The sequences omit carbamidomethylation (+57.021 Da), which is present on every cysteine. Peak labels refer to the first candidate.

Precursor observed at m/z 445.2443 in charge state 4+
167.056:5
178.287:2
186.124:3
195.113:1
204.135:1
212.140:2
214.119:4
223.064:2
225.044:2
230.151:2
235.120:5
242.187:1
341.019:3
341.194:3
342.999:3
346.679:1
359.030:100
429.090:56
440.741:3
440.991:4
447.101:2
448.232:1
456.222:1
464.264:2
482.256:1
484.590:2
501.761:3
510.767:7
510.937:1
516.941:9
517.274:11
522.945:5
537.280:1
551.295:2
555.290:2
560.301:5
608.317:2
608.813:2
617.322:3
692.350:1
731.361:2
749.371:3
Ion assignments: none made
Top candidate: unknown

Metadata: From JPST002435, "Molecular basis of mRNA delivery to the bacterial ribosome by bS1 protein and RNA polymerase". The origin of the sample is Escherichia coli. Sample conditions: fraction: peptide SEC fraction 10. The protease here was trypsin. Fragment spectra were generated by HCD and measured on Orbitrap Fusion Lumos.